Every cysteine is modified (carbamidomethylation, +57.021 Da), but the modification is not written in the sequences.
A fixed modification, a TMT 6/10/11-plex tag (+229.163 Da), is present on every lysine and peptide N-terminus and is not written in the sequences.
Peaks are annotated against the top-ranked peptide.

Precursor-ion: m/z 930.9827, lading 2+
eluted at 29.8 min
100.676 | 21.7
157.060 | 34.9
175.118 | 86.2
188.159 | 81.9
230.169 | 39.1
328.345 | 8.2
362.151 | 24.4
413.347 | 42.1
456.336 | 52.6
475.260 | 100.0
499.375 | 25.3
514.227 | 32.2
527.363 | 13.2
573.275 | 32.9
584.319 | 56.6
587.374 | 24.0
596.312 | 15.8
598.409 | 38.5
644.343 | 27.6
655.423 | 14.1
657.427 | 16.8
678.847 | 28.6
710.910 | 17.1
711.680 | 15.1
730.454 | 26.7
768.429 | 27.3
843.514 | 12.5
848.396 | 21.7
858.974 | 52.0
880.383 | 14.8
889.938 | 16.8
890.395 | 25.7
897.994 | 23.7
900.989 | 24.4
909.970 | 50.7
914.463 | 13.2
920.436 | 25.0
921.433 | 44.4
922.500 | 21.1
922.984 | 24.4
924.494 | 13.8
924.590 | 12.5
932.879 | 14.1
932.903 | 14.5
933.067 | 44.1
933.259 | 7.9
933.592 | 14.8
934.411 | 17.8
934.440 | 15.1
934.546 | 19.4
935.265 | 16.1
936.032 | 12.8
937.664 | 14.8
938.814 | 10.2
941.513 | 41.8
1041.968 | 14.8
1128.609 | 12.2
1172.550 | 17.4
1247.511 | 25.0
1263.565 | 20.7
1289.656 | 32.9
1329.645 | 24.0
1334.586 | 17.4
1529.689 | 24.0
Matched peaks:
y4 475.26
y1 175.12
b2 456.34
b9 941.51
cleaved tag 230.17
b4 598.41
a3 499.38
y9 920.44
y14 1263.57
y15 1334.59
b5 655.42
Peptide call: LLAAGGGGDVSGSDNSVR
Est. probability: 90%
Formula: C73[13C]4H130N23[15N]O29
Error: -1.7 ppm
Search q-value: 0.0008
Protein match: Uncharacterized protein (HaLaN_11948, A0A699Z990)
Observed mass: 1859.951 Da
Residues whose order the peaks leave open: L1-L2, G6-D9, V10-D14, N15-V17

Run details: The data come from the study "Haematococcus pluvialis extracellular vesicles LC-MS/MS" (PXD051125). EVs isolated from culture medium; proteins extracted with an exosome protein kit, reduced with DTT, alkylated with iodoacetamide, trypsin digested, C18 desalted, TMT labelled, HPLC fractionated, LC-MS/MS, MaxQuant. Sample conditions: organism: Haematococcus pluvialis; material: extracellular vesicles from culture medium; treatment: high light (350 µmol/m2/s) and sodium acetate (45 mM) stress; extract: exosome protein extraction kit, tryptic peptides; method: TMT labelling, HPLC fractionation, LC-MS/MS. Digestion was done with trypsin.